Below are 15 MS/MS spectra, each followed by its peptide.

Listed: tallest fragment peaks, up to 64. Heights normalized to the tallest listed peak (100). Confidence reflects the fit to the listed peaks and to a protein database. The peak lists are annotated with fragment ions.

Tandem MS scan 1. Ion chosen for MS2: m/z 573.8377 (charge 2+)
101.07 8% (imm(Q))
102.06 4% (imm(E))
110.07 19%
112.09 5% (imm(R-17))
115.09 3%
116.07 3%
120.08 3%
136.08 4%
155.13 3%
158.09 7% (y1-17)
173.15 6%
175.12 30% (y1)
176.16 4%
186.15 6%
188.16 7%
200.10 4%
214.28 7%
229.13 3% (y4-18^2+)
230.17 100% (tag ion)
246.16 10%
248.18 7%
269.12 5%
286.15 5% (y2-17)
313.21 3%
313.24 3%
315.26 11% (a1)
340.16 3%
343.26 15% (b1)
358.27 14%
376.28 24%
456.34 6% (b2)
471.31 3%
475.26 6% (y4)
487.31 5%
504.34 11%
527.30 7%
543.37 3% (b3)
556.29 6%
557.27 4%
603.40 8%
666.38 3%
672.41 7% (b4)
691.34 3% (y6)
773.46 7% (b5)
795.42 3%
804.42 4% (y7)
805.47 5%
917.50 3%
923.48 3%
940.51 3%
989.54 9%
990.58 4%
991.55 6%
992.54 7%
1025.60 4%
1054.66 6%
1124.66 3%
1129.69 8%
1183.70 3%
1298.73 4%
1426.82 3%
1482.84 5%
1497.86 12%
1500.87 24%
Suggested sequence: [TMT6plex]-LISETAQR (confidence 98%)
Mods: a TMT 6/10/11-plex tag on the N-terminus | Theoretical neutral mass: 1145.6607 Da | Mass error: +0.1 ppm | Matched intensity: 43% | Neutral mass: 1145.661 Da

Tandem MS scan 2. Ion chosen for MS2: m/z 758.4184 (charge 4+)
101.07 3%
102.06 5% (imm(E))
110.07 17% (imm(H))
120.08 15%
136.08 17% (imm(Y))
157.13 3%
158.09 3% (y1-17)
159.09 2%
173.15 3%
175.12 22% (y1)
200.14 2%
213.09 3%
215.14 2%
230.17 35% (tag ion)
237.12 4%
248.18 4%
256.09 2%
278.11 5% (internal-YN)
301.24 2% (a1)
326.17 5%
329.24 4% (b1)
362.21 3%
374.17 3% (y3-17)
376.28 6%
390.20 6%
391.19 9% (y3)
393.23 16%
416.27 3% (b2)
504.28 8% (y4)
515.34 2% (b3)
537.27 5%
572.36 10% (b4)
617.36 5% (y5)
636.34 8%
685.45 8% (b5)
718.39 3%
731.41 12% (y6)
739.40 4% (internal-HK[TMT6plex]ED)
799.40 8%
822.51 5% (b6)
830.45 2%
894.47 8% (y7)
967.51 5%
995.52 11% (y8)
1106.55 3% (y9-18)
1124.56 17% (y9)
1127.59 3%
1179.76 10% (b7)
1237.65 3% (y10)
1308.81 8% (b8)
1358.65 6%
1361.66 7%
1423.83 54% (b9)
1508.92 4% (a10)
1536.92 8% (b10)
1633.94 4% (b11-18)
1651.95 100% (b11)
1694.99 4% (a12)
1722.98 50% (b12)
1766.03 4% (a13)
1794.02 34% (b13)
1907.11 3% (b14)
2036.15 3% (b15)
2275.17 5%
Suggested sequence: [TMT6plex]-VSVGIHK[TMT6plex]EDIDAAIETYNLLSER (confidence 99%)
Mods: a TMT 6/10/11-plex tag on the N-terminus and a TMT 6/10/11-plex tag on K7 | Theoretical neutral mass: 3029.6439 Da | Mass error: +0.2 ppm | Matched intensity: 79% | Neutral mass: 3029.644 Da

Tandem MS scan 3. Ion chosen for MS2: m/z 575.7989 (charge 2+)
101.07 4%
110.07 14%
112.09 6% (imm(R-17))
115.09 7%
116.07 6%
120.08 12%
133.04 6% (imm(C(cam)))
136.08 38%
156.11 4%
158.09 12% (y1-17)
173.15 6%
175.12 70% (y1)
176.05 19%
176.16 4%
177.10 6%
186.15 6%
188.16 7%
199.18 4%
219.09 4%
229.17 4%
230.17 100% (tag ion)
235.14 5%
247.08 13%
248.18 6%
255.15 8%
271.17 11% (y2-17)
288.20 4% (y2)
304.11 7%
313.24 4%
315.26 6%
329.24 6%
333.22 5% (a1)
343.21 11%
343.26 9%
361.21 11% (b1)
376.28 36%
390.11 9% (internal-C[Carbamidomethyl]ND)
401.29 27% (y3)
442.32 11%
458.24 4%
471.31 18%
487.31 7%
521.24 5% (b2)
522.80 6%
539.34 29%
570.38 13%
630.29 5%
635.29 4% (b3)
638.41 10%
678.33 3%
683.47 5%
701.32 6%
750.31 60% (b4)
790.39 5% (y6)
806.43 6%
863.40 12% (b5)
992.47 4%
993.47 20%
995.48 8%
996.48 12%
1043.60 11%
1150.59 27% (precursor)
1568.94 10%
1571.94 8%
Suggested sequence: [TMT6plex]-MC[Carbamidomethyl]NDLLR (confidence 98%)
Mods: a TMT 6/10/11-plex tag on the N-terminus and carbamidomethylation on C2 | Theoretical neutral mass: 1149.5837 Da | Mass error: -0.4 ppm | Matched intensity: 45% | Neutral mass: 1149.583 Da

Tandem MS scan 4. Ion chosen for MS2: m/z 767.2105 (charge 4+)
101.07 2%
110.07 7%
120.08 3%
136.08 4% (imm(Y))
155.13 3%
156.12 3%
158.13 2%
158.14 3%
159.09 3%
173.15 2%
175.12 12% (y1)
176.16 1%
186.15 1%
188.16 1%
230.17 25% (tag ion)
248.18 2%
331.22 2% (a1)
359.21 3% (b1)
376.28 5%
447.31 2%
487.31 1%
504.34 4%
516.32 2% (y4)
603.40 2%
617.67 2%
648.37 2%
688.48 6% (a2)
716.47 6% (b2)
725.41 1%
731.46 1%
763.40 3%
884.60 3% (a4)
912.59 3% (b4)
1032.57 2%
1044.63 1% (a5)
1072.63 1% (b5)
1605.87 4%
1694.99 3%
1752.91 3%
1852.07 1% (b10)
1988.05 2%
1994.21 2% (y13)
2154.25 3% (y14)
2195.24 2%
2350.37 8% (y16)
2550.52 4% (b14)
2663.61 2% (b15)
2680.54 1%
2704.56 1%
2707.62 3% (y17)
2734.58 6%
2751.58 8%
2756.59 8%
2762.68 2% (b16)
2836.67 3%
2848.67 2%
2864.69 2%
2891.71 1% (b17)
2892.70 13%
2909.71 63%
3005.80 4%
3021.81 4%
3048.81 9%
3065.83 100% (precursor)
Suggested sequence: [TMT6plex]-EK[TMT6plex]PVC[Carbamidomethyl]GTTYK[TMT6plex]VLK[TMT6plex]EIVER (confidence 99%)
Mods: a TMT 6/10/11-plex tag on the N-terminus, a TMT 6/10/11-plex tag on K2, carbamidomethylation on C5, a TMT 6/10/11-plex tag on K10 and a TMT 6/10/11-plex tag on K13 | Theoretical neutral mass: 3064.8130 Da | Mass error: -0.0 ppm | Matched intensity: 50% | Neutral mass: 3064.813 Da

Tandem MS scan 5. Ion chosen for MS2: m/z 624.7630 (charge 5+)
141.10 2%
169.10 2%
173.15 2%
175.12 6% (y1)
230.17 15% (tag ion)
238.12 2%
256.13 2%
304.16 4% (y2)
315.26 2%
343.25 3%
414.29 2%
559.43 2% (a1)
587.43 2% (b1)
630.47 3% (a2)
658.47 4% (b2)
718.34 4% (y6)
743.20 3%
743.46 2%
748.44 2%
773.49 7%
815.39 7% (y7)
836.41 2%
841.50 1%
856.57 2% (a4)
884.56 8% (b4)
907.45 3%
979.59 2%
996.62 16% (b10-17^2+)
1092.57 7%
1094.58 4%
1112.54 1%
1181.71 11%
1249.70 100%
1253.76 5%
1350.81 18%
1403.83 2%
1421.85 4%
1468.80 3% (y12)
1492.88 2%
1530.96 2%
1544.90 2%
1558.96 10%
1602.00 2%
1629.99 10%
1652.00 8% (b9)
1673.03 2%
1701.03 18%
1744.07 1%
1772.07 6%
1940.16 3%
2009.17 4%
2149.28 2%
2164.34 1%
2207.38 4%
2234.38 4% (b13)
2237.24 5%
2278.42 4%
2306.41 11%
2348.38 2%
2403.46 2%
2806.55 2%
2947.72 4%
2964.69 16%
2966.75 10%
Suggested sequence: [TMT6plex]-K[TMT6plex]APEPPK[TMT6plex]TDK[TMT6plex]PGAAPPSTEER (confidence 90%)
Mods: a TMT 6/10/11-plex tag on the N-terminus, a TMT 6/10/11-plex tag on K1, a TMT 6/10/11-plex tag on K7 and a TMT 6/10/11-plex tag on K10 | Theoretical neutral mass: 3118.7798 Da | Mass error: -0.4 ppm | Matched intensity: 22% | Neutral mass: 3118.779 Da

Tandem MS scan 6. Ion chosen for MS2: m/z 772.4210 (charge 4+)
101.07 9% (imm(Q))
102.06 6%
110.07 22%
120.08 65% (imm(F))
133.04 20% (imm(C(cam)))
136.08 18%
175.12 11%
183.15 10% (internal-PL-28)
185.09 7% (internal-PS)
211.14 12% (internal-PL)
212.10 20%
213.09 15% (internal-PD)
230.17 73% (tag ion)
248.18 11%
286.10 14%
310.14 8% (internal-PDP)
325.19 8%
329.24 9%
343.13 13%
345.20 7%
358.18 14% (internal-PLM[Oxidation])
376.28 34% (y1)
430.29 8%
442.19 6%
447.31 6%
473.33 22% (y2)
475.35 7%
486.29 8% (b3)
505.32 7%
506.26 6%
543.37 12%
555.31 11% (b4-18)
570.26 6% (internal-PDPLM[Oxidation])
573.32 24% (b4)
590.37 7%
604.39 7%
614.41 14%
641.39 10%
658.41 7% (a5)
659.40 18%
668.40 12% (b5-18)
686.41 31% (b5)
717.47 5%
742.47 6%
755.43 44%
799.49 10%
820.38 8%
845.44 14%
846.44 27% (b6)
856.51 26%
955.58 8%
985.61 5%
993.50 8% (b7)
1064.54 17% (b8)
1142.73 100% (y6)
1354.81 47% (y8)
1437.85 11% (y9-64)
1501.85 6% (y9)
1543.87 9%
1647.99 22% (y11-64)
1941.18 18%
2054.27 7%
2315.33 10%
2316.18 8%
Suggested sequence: [TMT6plex]-ANASIC[Carbamidomethyl]FAVPDPLM[Oxidation]PDPSK[TMT6plex]QPK[TMT6plex] (confidence 99%)
Mods: a TMT 6/10/11-plex tag on the N-terminus, carbamidomethylation on C6, oxidation on M14, a TMT 6/10/11-plex tag on K19 and a TMT 6/10/11-plex tag on K22 | Theoretical neutral mass: 3085.6549 Da | Mass error: -0.0 ppm | Matched intensity: 60% | Neutral mass: 3085.655 Da

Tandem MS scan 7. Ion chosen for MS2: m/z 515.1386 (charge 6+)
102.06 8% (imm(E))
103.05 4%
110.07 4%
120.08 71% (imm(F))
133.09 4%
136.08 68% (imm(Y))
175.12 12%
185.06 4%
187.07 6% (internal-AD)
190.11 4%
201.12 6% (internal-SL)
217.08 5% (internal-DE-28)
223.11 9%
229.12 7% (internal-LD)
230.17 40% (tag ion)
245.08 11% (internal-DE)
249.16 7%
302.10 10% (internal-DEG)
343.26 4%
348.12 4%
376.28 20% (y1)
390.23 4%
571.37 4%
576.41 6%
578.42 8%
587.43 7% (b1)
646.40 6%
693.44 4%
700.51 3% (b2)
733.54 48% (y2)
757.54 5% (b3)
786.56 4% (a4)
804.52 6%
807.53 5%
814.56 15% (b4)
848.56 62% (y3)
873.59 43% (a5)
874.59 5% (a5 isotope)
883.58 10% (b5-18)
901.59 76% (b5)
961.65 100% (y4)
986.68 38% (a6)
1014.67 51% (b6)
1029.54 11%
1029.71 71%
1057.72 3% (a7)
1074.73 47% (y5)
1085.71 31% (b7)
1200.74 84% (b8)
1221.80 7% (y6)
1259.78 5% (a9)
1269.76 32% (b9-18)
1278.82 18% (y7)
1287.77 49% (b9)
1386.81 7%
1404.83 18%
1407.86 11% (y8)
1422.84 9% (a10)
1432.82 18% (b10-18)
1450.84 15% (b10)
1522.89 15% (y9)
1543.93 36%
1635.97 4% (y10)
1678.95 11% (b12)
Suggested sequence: [TMT6plex]-K[TMT6plex]LGGSLADSYLDEGFLLDK[TMT6plex]K[TMT6plex] (confidence 99%)
Mods: a TMT 6/10/11-plex tag on the N-terminus, a TMT 6/10/11-plex tag on K1, a TMT 6/10/11-plex tag on K19 and a TMT 6/10/11-plex tag on K20 | Theoretical neutral mass: 3084.7882 Da | Mass error: -0.1 ppm | Matched intensity: 82% | Neutral mass: 3084.788 Da

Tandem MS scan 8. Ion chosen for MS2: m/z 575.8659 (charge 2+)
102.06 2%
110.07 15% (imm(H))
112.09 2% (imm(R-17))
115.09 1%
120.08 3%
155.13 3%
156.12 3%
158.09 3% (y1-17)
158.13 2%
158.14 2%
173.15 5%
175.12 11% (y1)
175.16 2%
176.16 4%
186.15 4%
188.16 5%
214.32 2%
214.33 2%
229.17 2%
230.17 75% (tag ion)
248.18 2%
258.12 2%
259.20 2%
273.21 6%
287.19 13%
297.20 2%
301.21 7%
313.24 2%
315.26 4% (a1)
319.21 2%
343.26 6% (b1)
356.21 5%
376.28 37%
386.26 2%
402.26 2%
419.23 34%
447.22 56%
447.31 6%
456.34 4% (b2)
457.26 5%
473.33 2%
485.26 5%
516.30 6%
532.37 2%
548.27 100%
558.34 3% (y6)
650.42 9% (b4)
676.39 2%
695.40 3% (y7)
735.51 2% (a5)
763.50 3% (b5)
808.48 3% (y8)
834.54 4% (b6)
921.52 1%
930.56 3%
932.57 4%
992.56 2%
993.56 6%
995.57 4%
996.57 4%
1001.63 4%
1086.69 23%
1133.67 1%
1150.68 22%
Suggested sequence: [TMT6plex]-LLHGIAAAR (confidence 90%)
Mods: a TMT 6/10/11-plex tag on the N-terminus | Theoretical neutral mass: 1149.7185 Da | Mass error: -1.1 ppm | Matched intensity: 26% | Neutral mass: 1149.717 Da

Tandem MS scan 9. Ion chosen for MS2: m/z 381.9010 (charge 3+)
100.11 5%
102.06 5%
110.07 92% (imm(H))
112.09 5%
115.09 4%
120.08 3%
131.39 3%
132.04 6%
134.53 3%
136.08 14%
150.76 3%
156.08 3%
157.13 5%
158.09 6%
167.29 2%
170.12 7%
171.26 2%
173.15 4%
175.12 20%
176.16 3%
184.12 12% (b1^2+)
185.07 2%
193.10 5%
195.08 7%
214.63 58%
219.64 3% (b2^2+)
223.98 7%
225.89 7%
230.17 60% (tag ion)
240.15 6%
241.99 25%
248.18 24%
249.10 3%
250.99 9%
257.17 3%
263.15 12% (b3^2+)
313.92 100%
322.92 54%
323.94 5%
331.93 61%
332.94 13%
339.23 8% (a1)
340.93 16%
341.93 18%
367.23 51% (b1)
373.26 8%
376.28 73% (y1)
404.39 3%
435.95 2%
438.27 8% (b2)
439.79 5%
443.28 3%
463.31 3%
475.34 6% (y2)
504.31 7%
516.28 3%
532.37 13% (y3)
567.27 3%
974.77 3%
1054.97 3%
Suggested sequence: [TMT6plex]-HASSGVK[TMT6plex] (confidence 90%)
Mods: a TMT 6/10/11-plex tag on the N-terminus and a TMT 6/10/11-plex tag on K7 | Theoretical neutral mass: 1142.6814 Da | Mass error: -0.2 ppm | Matched intensity: 37% | Neutral mass: 1142.681 Da

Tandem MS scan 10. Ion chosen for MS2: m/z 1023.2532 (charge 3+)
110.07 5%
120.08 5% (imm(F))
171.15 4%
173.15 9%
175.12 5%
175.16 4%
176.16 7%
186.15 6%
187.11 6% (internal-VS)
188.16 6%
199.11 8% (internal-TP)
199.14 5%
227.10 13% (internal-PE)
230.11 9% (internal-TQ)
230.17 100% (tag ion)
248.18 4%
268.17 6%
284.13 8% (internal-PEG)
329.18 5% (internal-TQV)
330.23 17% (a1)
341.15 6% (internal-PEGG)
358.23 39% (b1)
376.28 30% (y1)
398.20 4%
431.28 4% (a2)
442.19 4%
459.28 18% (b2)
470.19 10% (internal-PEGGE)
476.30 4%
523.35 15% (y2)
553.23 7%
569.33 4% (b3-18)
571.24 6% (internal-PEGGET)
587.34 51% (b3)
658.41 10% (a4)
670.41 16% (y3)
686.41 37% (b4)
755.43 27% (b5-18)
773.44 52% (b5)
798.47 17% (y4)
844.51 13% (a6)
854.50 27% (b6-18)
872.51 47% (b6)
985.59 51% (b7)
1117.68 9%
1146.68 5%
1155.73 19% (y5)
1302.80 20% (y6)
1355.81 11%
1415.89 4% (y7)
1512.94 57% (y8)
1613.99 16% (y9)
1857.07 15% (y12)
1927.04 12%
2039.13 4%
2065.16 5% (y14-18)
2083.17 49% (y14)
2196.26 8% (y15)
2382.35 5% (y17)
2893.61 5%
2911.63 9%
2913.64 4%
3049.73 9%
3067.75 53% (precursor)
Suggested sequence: [TMT6plex]-QTQVSVLPEGGETPLFK[TMT6plex]QFFK[TMT6plex] (confidence 99%)
Mods: a TMT 6/10/11-plex tag on the N-terminus, a TMT 6/10/11-plex tag on K17 and a TMT 6/10/11-plex tag on K21 | Theoretical neutral mass: 3066.7362 Da | Mass error: +0.5 ppm | Matched intensity: 86% | Neutral mass: 3066.738 Da

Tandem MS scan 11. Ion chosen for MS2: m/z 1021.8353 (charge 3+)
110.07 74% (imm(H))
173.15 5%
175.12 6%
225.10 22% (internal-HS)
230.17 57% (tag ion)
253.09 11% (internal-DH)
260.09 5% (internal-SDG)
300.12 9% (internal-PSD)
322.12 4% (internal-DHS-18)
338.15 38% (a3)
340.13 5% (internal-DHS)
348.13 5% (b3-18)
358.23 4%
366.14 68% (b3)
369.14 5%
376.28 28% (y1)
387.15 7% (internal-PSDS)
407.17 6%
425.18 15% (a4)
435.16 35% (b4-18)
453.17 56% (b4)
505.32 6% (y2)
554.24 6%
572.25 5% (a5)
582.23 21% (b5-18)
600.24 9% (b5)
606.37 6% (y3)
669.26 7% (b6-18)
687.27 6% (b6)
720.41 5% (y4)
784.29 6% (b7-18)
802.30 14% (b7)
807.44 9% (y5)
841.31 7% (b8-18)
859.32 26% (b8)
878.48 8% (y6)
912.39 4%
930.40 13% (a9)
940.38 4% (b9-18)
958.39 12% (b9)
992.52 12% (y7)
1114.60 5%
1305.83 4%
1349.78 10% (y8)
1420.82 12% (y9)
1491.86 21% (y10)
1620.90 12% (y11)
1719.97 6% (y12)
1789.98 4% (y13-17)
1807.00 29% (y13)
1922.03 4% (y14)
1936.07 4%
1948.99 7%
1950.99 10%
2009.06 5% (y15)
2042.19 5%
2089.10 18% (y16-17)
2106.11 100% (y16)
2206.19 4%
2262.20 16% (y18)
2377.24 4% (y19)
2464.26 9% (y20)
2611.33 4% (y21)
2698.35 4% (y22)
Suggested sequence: [Acetyl]-ADHSFSDGVPSDSVEAAK[TMT6plex]NASNTEK[TMT6plex] (confidence 99%)
Mods: acetylation on the N-terminus, a TMT 6/10/11-plex tag on K18 and a TMT 6/10/11-plex tag on K25 | Theoretical neutral mass: 3062.4834 Da | Mass error: +0.2 ppm | Matched intensity: 92% | Neutral mass: 3062.484 Da

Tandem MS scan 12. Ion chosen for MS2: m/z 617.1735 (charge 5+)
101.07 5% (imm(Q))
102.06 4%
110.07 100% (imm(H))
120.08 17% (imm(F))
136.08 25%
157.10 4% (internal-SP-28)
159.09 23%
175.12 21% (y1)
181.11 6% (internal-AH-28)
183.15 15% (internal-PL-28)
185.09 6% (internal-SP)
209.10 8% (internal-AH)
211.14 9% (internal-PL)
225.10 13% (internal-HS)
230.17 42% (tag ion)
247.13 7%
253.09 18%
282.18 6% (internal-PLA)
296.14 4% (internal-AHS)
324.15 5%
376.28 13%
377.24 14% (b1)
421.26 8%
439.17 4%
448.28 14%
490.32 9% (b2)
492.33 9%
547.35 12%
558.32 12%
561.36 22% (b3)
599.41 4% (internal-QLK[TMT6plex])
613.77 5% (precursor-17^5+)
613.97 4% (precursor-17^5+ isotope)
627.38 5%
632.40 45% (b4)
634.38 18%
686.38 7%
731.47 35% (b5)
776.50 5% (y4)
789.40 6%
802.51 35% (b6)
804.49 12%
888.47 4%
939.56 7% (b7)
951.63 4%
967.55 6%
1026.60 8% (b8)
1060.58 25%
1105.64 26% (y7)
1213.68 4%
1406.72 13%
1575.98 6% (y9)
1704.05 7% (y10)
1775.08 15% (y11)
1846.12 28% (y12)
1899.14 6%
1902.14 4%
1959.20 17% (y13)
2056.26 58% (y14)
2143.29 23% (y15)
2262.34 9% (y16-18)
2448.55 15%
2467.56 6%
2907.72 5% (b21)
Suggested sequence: [TMT6plex]-FLAAVAHSPLAAQLK[TMT6plex]PMTPFK[TMT6plex]R (confidence 99%)
Mods: a TMT 6/10/11-plex tag on the N-terminus, a TMT 6/10/11-plex tag on K15 and a TMT 6/10/11-plex tag on K21 | Theoretical neutral mass: 3080.8294 Da | Mass error: +0.6 ppm | Matched intensity: 69% | Neutral mass: 3080.831 Da

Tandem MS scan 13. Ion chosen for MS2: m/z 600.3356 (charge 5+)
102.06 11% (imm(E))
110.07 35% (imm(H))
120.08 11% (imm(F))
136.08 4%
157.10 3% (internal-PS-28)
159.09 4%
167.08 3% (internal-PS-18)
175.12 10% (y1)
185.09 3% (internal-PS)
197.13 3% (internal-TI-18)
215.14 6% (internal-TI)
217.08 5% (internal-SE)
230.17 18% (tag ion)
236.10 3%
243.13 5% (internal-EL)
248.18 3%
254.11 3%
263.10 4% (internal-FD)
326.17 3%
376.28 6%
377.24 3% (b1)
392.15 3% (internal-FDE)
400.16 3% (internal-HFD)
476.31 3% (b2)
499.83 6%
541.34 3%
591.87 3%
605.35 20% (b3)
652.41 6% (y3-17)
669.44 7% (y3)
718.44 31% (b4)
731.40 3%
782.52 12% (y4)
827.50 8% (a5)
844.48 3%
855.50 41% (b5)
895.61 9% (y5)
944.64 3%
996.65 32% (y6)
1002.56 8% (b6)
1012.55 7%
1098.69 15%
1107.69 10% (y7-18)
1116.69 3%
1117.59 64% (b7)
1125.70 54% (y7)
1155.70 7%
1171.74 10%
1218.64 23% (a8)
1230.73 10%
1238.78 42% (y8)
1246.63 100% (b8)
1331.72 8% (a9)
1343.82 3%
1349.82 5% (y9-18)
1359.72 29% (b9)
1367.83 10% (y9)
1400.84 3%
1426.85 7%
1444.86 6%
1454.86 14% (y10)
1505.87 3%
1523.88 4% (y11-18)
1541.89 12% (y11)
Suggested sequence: [TMT6plex]-FVELHFDELPSSELETILHK[TMT6plex]R (confidence 99%)
Mods: a TMT 6/10/11-plex tag on the N-terminus and a TMT 6/10/11-plex tag on K20 | Theoretical neutral mass: 2996.6377 Da | Mass error: +1.3 ppm | Matched intensity: 85% | Neutral mass: 2996.642 Da

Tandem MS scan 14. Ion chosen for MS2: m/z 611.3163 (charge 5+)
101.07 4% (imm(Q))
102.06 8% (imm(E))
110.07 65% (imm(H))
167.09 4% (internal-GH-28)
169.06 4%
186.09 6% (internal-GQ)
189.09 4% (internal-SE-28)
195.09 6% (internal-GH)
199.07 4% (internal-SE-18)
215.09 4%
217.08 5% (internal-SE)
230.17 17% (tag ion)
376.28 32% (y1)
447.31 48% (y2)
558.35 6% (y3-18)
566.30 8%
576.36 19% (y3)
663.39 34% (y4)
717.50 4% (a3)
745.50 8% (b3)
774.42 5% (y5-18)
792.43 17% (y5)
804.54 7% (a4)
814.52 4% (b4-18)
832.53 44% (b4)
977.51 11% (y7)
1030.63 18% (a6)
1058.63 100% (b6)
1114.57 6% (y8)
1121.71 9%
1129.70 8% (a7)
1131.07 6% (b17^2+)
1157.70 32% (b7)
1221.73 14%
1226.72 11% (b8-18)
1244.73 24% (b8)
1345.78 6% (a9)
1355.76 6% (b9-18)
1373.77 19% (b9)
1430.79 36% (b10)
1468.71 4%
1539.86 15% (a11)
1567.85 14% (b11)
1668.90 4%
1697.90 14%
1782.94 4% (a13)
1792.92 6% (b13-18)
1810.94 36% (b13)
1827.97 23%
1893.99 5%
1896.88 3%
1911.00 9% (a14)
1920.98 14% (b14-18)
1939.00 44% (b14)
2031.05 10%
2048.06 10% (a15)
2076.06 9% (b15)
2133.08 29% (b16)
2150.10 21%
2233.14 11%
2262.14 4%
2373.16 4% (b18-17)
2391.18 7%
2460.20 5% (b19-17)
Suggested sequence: [TMT6plex]-K[TMT6plex]SASPEVSEGHENQHGQESEAK[TMT6plex] (confidence 99%)
Mods: a TMT 6/10/11-plex tag on the N-terminus, a TMT 6/10/11-plex tag on K1 and a TMT 6/10/11-plex tag on K22 | Theoretical neutral mass: 3051.5466 Da | Mass error: -0.5 ppm | Matched intensity: 85% | Neutral mass: 3051.545 Da

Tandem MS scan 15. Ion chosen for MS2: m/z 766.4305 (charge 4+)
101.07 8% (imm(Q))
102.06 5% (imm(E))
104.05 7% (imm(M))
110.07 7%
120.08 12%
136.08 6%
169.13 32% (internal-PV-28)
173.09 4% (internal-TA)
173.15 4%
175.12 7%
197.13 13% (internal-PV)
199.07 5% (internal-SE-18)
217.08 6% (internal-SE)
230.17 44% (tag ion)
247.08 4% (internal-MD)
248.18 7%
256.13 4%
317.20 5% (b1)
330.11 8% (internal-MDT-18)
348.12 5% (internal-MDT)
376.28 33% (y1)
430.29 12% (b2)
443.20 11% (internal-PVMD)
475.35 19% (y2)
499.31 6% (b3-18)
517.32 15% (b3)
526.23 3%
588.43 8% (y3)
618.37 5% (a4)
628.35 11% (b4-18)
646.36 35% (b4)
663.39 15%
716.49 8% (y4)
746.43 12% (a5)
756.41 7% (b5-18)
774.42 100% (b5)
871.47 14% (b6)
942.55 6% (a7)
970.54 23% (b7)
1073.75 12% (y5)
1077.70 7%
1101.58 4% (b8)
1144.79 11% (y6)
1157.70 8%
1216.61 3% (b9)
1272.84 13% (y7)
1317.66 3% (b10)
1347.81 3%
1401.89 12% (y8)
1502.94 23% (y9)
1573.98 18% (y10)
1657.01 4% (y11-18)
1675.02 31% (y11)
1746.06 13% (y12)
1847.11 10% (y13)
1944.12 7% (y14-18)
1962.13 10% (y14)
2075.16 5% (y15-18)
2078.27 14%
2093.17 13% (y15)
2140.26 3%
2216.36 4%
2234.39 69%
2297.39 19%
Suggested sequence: [TMT6plex]-SLSEQPVMDTATATEQAK[TMT6plex]QLVK[TMT6plex] (confidence 99%)
Mods: a TMT 6/10/11-plex tag on the N-terminus, a TMT 6/10/11-plex tag on K18 and a TMT 6/10/11-plex tag on K22 | Theoretical neutral mass: 3061.6938 Da | Mass error: -0.3 ppm | Matched intensity: 78% | Neutral mass: 3061.693 Da

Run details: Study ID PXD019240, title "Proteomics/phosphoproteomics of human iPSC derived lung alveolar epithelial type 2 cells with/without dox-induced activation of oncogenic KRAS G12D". This sample is of Homo sapiens origin. Digestion of the proteins employed trypsin. The spectra were recorded on Q Exactive HF-X. Note that fragments of known charge are reported as if singly charged.